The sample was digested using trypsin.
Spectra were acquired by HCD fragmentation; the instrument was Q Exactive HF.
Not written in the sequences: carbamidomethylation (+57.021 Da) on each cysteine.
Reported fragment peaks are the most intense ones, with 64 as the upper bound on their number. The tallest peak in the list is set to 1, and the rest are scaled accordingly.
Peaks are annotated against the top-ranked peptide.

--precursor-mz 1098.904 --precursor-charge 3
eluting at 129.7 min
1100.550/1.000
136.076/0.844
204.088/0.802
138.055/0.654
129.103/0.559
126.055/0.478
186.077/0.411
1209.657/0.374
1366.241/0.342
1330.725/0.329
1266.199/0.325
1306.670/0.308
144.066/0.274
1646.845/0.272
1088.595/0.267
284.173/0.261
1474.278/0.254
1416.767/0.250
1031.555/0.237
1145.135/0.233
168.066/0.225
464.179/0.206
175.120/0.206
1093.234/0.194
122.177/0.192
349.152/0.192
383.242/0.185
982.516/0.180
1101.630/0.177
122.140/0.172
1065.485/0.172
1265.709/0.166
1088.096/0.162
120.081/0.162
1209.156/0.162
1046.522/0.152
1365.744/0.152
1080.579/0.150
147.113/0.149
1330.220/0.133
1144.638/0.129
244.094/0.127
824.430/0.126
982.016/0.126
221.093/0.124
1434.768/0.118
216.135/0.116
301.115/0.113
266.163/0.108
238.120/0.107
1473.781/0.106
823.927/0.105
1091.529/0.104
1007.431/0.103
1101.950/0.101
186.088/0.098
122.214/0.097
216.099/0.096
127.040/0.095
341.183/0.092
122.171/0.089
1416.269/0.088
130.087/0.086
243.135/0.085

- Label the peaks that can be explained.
  Imm-Y at 136.076, y1-H2O at 129.103, y22++ 13C at 1209.657, y25++ 13C at 1366.241, y24++ 13C at 1330.725, y12 at 1306.670, y15 at 1646.845, y20++ 13C at 1088.595, y2 at 284.173, y27++ 13C at 1474.278, y13-H2O at 1416.767, y19++ at 1031.555, y21++ 13C at 1145.135, b4 at 464.179, prec-NH3+++ at 1093.234, b3 at 349.152, y3 at 383.242, y18++ 13C at 982.516, y23++ at 1265.709, y20++ at 1088.096, y22++ at 1209.156, y25++ at 1365.744, y10 at 1080.579, y1 at 147.113, y24++ at 1330.220, y21++ at 1144.638, y15++ 13C at 824.430, y18++ at 982.016, b2 at 221.093, y13 at 1434.768, internal GQD at 301.115, y2-H2O at 266.163, y27++ at 1473.781, y15++ at 823.927, b9 at 1007.431, internal KPD at 341.183, y26++ at 1416.269, y1-NH3 at 130.087

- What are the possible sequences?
  YGQDTAELEIIVTSKPDKPEGPLEVSDVHK, probability 99%

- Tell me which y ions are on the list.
  y1, y2, y3, y10, y12, y13, y15, y18, y19, y20, y21, y22, y23, y24, y25, y26 and y27.

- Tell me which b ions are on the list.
  b2, b3, b4 and b9.